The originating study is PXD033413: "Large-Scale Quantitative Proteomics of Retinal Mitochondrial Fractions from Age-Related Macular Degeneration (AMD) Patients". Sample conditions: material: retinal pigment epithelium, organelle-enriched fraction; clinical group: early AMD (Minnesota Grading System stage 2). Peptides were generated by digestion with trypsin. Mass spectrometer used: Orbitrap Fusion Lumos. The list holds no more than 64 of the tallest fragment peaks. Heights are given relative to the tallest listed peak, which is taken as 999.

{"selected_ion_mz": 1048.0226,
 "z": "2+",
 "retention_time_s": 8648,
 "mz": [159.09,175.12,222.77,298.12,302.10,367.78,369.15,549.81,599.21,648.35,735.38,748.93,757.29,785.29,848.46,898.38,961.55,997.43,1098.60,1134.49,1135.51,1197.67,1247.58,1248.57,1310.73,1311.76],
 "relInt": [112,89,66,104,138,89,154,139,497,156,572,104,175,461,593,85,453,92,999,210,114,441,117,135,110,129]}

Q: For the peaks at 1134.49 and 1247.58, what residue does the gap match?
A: Observed 113.09, residue mass 113.08, matched to leucine or isoleucine (L/I).

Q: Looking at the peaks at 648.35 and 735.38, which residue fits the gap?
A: Delta = 87.03; match: serine (S) (residue mass 87.03).

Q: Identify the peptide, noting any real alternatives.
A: [Gln->pyro-Glu]-QWADDWLVHLISPNVYR, probability 0.99

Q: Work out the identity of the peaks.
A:
  1098.60 y9
  848.46 y7
  735.38 y6
  599.21 b5
  785.29 b6
  961.55 y8
  1197.67 y10
  1134.49 b9
  757.29 a6
  648.35 y5
  369.15 b3
  549.81 y9 2+
  302.10 int(ADD)
  1247.58 b10
  159.09 Imm-W
  298.12 b2
  997.43 b8
  175.12 y1
  898.38 b7

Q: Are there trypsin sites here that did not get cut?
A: No.

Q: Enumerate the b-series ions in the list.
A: b2, b3, b5, b6, b7, b8, b9 and b10.

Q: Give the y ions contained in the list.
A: y1, y5, y6, y7, y8, y9 and y10.